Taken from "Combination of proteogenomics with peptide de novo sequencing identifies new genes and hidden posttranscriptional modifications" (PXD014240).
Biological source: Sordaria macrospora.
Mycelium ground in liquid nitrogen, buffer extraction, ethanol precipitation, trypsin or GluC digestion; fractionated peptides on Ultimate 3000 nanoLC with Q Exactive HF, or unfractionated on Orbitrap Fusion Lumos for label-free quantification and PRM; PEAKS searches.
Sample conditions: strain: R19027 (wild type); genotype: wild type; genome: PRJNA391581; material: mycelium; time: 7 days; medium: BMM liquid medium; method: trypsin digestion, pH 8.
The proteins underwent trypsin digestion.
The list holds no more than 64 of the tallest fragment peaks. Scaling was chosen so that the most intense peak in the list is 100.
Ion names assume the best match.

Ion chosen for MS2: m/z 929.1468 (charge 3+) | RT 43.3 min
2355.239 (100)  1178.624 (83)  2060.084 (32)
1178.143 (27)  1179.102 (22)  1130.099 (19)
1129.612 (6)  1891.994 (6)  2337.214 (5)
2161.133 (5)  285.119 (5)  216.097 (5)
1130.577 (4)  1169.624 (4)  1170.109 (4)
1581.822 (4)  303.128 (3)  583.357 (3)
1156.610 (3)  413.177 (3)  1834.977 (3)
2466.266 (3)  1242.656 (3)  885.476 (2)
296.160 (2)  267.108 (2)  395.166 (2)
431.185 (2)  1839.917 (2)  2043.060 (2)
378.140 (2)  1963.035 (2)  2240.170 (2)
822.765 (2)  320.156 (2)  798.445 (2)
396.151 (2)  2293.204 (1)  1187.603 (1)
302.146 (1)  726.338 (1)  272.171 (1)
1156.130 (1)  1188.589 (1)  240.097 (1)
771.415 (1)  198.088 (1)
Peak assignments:
- y2, 272.171
- y5, 583.357
- y7, 798.445
- y8, 885.476
- y11, 1187.603
- y15, 1581.822
- y17, 1834.977
- y18, 1891.994
- y19, 1963.035
- y20, 2060.084
- y21, 2161.133
- y23, 2355.239
- b3, 216.097
- b4, 303.128
- b5, 431.185
- b8, 726.338
- y20-NH3, 2043.060
- y22-H2O, 2240.170
- y23-H2O, 2337.214
- y24-NH3, 2466.266
- b3-H2O, 198.088
- b4-H2O, 285.119
- b5-H2O, 413.177
- int(PPT), 296.160
Peptide: GASSQPPTPAGPRPPSISNTSSQPTLPR
Confidence: very high, 99%
Chemical formula: C118H193N37O41 | Calculated mass: 2784.4155 Da | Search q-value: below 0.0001 | From protein: TAFII55 protein conserved region domain-containing protein (SMACR_02827, A0A8S9A1T7) | Location: 66-93 | Taxon: Sordaria macrospora